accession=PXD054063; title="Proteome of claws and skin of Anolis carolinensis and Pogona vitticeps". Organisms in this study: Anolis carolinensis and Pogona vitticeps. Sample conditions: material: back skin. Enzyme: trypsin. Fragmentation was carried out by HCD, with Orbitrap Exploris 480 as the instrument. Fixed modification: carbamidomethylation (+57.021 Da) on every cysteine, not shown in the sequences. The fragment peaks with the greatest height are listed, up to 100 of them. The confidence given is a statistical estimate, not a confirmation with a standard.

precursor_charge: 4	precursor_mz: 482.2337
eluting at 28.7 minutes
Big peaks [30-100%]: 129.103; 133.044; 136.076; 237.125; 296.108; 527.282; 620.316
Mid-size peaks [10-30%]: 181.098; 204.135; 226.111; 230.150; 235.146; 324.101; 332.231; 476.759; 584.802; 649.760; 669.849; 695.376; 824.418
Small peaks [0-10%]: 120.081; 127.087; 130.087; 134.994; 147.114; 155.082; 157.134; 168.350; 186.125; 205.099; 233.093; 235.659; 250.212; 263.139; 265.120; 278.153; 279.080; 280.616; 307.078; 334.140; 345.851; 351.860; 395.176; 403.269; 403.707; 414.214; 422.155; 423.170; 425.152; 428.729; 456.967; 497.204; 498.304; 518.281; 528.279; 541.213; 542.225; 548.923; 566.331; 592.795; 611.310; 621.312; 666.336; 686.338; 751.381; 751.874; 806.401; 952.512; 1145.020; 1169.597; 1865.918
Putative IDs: {"TYCYVADTKEEYAKGK": "99%"}
Mods: only the fixed ones
Molecular formula: C85H128N20O29S
Calculated mass: 1924.8877 Da
Error: +9.3 ppm
Matched intensity: 76%
Bond coverage: 15 of 15
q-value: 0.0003
Residues whose order the peaks leave open: none
Identified fragments: 147.114 = y1 | 204.135 = y2 | 332.231 = y3 | 403.269 = y4 | 566.331 = y5 | 695.376 = y6 | 824.418 = y7 | 952.512 = y8 | 476.759 = y8++ | 527.282 = y9++ | 351.860 = y9+++ | 584.802 = y10++ | 620.316 = y11++ | 669.849 = y12++ | 751.381 = y13++ | 456.967 = y15++++ | 265.120 = b2 | 425.152 = b3 | 129.103 = y1-H2O | 130.087 = y1-NH3 | 186.125 = y2-H2O | 806.401 = y7-H2O | 403.707 = y7-H2O++ | 518.281 = y9-H2O++ | 611.310 = y11-H2O++ | 237.125 = a2 | 230.150 = int(TK) | 235.146 = int(YV-CO) | 263.139 = int(YV) | 296.108 = int(YC-CO) | 324.101 = int(YC) | 422.155 = int(EEY) | 423.170 = int(CYV) | 133.044 = immonium C(cam) | 136.076 = immonium Y